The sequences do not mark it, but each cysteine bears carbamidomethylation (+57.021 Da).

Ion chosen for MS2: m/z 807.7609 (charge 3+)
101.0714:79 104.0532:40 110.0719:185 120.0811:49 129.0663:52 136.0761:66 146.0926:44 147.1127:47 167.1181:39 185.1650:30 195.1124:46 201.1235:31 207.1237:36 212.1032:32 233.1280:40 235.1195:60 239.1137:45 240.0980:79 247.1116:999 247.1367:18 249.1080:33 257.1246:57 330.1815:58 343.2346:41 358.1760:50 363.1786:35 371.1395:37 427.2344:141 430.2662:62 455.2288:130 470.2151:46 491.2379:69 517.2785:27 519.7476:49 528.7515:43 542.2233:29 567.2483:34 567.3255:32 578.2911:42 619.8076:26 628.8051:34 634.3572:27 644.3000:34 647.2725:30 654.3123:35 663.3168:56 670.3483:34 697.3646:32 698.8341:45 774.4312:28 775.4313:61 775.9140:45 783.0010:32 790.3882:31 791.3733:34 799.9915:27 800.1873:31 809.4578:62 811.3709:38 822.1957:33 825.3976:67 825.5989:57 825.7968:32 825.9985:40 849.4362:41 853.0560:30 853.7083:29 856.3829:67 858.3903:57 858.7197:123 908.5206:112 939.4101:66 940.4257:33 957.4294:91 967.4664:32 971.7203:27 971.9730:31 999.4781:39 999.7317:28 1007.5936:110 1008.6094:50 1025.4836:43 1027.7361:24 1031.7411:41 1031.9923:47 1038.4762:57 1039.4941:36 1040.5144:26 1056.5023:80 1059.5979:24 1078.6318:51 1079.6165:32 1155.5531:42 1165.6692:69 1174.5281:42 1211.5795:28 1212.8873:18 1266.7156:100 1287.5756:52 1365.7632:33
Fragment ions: imm(H) (110.0719), y1 (147.1127), y4-NH3++ (207.1237), y3 (343.2346), y4 (430.2662), b10-H2O++ (470.2151), b11-H2O++ (519.7476), b11++ (528.7515), b5 (542.2233), y5 (567.3255), b12++ (578.2911), b13-H2O++ (619.8076), b13++ (628.8051), b14-H2O++ (663.3168), b15-H2O++ (698.8341), y15-H2O++ (774.4312), y7 (809.4578), b9 (856.3829), y8 (908.5206), b10-H2O (939.4101), b10 (957.4294), y9 (1007.5936), b11-H2O (1038.4762), b11 (1056.5023), y10 (1078.6318), b12 (1155.5531), y11 (1165.6692), y12 (1266.7156), y13 (1365.7632)
Rank 1: STSEHSAGVTVVTSAVVELHSPVK
Reliability: 99%
PTMs: none
Formula: C104H173N29O37
Calculated monoisotopic mass: 2420.2547 Da
Precursor error: +2.5 ppm
Share of listed intensity explained: 30%
Cleavages seen: 14 of 23
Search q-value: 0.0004
Protein: Vacuolar protein sorting 13 homolog A (VPS13A, A0A8V0YYF0)
Position in protein: 1391-1414
Measured neutral mass: 2420.261 Da
Residues the ladder does not order: S1-H5, S6-V9, E18-L19, P22-V23

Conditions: The digestion used trypsin. Measured on Q Exactive (HCD).